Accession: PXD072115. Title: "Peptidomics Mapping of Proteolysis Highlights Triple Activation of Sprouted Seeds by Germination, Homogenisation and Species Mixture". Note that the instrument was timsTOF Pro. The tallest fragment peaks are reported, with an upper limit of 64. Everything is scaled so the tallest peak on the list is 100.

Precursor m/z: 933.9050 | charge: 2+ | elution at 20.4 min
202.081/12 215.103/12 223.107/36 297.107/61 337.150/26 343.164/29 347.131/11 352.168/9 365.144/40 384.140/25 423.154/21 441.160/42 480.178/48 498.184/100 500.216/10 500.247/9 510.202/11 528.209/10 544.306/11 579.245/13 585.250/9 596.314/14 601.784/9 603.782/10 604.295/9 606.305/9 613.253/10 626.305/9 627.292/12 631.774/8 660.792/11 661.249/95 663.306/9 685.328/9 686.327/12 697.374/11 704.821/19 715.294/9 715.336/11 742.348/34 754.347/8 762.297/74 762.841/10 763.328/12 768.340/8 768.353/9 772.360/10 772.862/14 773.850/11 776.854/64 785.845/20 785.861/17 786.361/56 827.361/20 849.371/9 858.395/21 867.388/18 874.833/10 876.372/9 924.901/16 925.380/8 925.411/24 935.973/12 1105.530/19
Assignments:
297.107  y_2+
384.140  y_3+
441.160  y_4+
498.184  y_5+
661.249  y_6+
762.297  y_7+
762.841  y_14++
215.103  b_2+
343.164  b_3+
596.314  b_5+
697.374  b_6+
1105.530  b_10+
603.782  b_11++
685.328  b_12++
742.348  b_14++
785.861  b_15++
867.388  b_16++
423.154  y_4-H2O+
480.178  y_5-H2O+
704.821  b_13-H2O++
776.854  b_15-H2O++
858.395  b_16-H2O++
924.901  prec-H2O++
925.411  prec-NH3++
202.081  int(GGS)
365.144  int(YGGS)
First choice: VDQPRTTGSYTYGGSYD, 0.99
Chemical formula: C80H115N21O31 | Intensity explained: 63% | Source protein: Oleosin (LOC101488878, A0A1S2Y8R4) | Precursor neutral mass: 1865.795 Da | Specificity: one end was not made by the enzyme | Order not shown by the fragments: V1-D2, P4-R5, T7-Y10